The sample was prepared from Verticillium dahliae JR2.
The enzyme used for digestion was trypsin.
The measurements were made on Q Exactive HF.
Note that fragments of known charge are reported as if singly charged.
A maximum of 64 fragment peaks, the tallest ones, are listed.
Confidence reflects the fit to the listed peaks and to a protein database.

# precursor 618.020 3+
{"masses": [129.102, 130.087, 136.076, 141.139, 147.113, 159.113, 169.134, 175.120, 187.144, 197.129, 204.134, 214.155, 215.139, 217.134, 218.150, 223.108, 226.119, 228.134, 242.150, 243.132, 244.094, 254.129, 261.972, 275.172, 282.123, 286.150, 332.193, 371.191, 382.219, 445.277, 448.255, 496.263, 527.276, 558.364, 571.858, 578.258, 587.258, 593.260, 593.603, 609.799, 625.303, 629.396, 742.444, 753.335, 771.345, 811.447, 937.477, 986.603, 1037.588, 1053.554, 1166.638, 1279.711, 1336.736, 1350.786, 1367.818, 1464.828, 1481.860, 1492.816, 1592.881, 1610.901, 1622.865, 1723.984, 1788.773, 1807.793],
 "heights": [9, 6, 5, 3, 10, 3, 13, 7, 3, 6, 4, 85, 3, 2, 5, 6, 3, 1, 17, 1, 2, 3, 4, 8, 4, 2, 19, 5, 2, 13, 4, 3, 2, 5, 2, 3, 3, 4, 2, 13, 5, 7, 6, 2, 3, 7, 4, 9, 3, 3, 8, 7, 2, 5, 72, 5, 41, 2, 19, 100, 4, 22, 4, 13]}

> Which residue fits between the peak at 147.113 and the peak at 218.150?
They sit 71.037 apart, and that matches alanine (A) (residue mass 71.037).

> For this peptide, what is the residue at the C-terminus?
K = lysine.

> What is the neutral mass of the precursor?
M = (m/z − 1.00728) × 3 = 1851.038 Da.

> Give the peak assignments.
y1 147.11
y2 218.15
y3 275.17
y4 332.19
y5 445.28
y6 558.36
y7 629.40
y10 986.60
y11^2+ 571.86
y13 1367.82
y14 1481.86
y15 1610.90
y16 1723.98
b2 242.15
b3 371.19
y1-H2O 129.10
y1-NH3 130.09
y13-NH3 1350.79
y14-NH3 1464.83
y15-H2O 1592.88
a2 214.16
int(LE-CO) 215.14
int(PQ) 226.12
int(LGG) 228.13
int(LE) 243.13
int(EN) 244.09
int(PQR) 382.22
int(NPQR) 496.26

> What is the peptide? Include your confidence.
[Carbamidomethyl]-ALENPQRPFLAILGGAK (90%)

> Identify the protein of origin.
Phosphoglycerate kinase (BJF96_g5178, A0AA44WH10), residues 200 to 216 (not unique: other genes encoding it, 1).